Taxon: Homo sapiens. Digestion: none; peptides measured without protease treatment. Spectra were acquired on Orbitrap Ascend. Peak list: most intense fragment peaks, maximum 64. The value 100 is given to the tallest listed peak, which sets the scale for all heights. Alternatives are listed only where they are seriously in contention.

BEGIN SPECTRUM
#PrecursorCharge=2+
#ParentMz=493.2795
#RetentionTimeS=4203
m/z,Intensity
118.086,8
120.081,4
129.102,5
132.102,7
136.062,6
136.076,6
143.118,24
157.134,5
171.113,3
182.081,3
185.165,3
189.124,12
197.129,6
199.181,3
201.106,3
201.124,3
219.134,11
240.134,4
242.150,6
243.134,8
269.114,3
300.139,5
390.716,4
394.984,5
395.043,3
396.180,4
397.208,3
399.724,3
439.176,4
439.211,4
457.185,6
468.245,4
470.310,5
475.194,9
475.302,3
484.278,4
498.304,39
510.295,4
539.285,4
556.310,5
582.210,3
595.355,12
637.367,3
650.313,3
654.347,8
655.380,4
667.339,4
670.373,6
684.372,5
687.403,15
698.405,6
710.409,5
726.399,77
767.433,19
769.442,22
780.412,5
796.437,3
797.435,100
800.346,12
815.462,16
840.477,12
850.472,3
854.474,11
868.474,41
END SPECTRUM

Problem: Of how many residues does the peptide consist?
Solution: 9 residues long.

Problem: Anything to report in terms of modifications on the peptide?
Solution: No modifications to list.

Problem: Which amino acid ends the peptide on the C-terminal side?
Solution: The residue is valine (V).

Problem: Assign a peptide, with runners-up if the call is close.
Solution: REVIPMAAV
Chance of being right: 0.99
Alternative assignments: none

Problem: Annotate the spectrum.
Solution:
118.086 y1
171.113 y2-H2O
189.124 y2
242.150 y3-H2O
300.139 internal PMA
470.310 a4
484.278 p-H2O^2
498.304 b4
595.355 b5
698.405 a6
726.399 b6
769.442 a7
780.412 b7-NH3
797.435 b7
840.477 a8
868.474 b8

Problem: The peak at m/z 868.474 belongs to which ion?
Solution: At m/z 868.474 the ion is b8, which denotes the first 8 residues (REVIPMAA), charge 1+.

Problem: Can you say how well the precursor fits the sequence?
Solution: The computed m/z is 493.2786; the error is therefore +1.8 ppm.

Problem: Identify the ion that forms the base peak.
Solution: The ion b7 accounts for m/z 797.435: the first 7 residues (REVIPMA), charge 1+.